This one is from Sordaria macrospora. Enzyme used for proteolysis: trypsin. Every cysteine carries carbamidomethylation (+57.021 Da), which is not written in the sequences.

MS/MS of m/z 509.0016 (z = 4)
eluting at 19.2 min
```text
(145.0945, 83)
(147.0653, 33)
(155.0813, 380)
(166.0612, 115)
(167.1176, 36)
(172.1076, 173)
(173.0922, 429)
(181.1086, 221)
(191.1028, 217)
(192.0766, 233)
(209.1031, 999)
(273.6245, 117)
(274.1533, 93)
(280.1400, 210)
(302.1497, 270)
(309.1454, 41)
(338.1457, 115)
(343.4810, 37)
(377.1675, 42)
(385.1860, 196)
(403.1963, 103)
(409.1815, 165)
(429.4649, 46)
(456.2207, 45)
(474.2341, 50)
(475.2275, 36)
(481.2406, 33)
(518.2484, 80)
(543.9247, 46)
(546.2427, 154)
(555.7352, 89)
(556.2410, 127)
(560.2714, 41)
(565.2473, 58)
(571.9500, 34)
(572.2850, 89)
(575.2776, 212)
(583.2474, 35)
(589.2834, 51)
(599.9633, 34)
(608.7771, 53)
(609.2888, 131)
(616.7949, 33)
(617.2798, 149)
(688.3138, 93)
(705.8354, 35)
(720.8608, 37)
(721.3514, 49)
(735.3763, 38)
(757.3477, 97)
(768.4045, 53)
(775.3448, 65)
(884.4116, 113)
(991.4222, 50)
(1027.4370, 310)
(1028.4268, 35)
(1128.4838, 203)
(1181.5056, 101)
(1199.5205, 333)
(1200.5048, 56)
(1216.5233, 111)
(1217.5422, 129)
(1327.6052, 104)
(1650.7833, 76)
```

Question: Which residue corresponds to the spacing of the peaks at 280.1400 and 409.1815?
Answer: The interval measures 129.0415 and matches glutamate (E), residue mass 129.0426.

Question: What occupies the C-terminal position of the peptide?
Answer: T (threonine).

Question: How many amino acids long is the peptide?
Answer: Number of residues: 20.

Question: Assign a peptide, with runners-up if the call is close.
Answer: AHAEHAASHDTAKLPGFTAT (near certain, 99%)

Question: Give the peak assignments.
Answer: 191.10 y2, 209.10 b2, 280.14 b3, 409.18 b4, 546.24 b5, 273.62 b5++, 617.28 b6, 309.15 b6++, 688.31 b7, 775.34 b8, 1027.44 b10, 1128.48 b11, 1199.52 b12, 1327.61 b13, 720.86 b14++, 173.09 y2-H2O, 575.28 y6-H2O, 735.38 y15-H2O++, 757.35 b8-H2O, 555.74 b11-H2O++, 1181.51 b12-H2O, 181.11 a2, 518.25 a5, 589.28 a6, 155.08 internal-PG, 302.15 internal-PGF, 338.15 internal-HAE, 403.20 internal-PGFT, 474.23 internal-PGFTA

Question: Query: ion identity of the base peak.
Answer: Assignment for m/z 209.1031: b2, i.e. the first 2 residues (AH), charge 1+.

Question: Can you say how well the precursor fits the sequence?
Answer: The calculated m/z equals 509.0013; accordingly, the error equals +0.5 ppm.

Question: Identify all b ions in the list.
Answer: b2, b3, b4, b5, b6, b7, b8, b10, b11, b12, b13 and b14.